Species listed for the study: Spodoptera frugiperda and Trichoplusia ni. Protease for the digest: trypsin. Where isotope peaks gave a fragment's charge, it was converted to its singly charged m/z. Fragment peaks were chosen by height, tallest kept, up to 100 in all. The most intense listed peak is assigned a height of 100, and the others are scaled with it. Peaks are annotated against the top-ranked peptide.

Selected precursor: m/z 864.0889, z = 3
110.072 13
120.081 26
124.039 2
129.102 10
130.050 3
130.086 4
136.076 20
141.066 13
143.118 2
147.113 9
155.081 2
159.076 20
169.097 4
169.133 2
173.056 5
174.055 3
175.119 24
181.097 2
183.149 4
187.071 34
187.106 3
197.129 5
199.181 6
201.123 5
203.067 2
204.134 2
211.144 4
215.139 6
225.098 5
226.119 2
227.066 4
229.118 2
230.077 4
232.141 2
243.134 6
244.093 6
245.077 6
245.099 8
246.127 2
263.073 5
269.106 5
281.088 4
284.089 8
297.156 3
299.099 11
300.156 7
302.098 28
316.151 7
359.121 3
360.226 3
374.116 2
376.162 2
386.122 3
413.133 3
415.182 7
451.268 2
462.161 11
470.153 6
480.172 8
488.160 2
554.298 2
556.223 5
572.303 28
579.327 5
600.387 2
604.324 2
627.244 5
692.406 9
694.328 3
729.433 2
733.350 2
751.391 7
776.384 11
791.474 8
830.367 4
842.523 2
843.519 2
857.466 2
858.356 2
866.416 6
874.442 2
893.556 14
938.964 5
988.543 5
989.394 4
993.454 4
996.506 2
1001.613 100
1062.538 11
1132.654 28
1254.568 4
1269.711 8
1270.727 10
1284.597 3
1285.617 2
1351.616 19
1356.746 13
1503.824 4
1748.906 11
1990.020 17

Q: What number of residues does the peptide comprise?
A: 22 residues in total.

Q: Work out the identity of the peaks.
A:
m/z 175.119: y1+
m/z 451.268: y3+
m/z 579.327: y4+
m/z 692.406: y5+
m/z 791.474: y6+
m/z 1001.613: y8+
m/z 1132.654: y9+
m/z 1269.711: y10+
m/z 1356.746: y11+
m/z 1503.824: y12+
m/z 874.442: y14++
m/z 938.964: y15++
m/z 1990.020: y16+
m/z 187.071: b2+
m/z 302.098: b3+
m/z 359.121: b4+
m/z 488.160: b5+
m/z 284.089: b3-H2O+
m/z 470.153: b5-H2O+
m/z 159.076: a2+
m/z 173.056: int DG
m/z 183.149: int PI-CO
m/z 211.144: int PI
m/z 215.139: int EI-CO
m/z 225.098: int SH
m/z 227.066: int ED-H2O
m/z 243.134: int EI
m/z 245.077: int ED
m/z 269.106: int HM
m/z 300.156: int GEI
m/z 415.182: int DGEI
m/z 110.072: Imm-H
m/z 120.081: Imm-F
m/z 136.076: Imm-Y

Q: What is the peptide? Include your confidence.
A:
1) GEDGEIIEDEFSHMPIVLQYLR - very high, 99%

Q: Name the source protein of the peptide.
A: Mitochondrial import inner membrane translocase subunit TIM50 (LOC118274163, A0A2H1WSQ7, Spodoptera frugiperda), residues 127 to 148.

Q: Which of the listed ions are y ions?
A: y1, y3, y4, y5, y6, y8, y9, y10, y11, y12, y14, y15 and y16.